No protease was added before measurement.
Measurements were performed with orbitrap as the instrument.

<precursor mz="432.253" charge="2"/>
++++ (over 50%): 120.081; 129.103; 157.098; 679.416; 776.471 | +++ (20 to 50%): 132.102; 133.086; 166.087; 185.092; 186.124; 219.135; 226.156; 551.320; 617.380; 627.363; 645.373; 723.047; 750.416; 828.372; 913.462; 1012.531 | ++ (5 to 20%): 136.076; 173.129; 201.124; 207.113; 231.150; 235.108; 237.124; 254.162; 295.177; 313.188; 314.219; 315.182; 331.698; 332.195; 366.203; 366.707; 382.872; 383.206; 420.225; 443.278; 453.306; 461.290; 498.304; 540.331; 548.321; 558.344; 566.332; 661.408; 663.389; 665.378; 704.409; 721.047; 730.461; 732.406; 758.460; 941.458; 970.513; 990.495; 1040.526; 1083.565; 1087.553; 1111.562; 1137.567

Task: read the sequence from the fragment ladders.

Precursor m/z 432.253 at 2+ works out to 862.491 Da neutral mass.

y ladder from the C-terminus, baseline water + proton = 19.018:
y1 132.102: +113.084 = L/I
y2 219.135: +87.033 = S
y3 366.203: +147.068 = F
y5 551.320: +185.117 = a gap that fits G + K (order open)
y6 679.416: +128.096 = K
y7 776.471: +97.055 = P
What is left from the last y ion to MH+: 87.03 = S

b-ion ladder, read starting at the N-terminus, from a single proton (1.007):
b2 185.092: +184.085 = a gap that fits P + S (order open)
b3 313.188: +128.096 = K
b5 498.304: +185.116 = a gap that fits G + K (order open)
b6 645.373: +147.069 = F
b7 732.406: +87.033 = S
Step from the final b ion to the whole peptide (MH+ - H2O): 113.08 = L/I

These singly charged ions give only part of the sequence: SPK[gap 185.116]FSL. Read L as L or I.

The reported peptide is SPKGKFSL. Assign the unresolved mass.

185.116 Da is GK, whose residues add up to 185.116.
Its calculated mass is 862.491 Da, and the precursor gives 862.491.

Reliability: 99%
Identified fragments: Imm-F (120.08), y1 (132.10), a2 (157.10), b2 (185.09), KG internal (186.12), y2-H2O (201.12), FS-CO internal (207.11), y2 (219.14), PK internal (226.16), FS internal (235.11), b3-H2O (295.18), b3 (313.19), KGK internal (314.22), y6-NH3^2 (331.70), y3 (366.20), b7^2 (366.71), GKFS internal (420.23), KGKF internal (461.29), b5 (498.30), y5 (551.32), PKGKF internal (558.34), a6 (617.38), b6-H2O (627.36), b6 (645.37), y6-H2O (661.41), y6 (679.42), a7 (704.41), b7 (732.41), y7-H2O (758.46), y7 (776.47)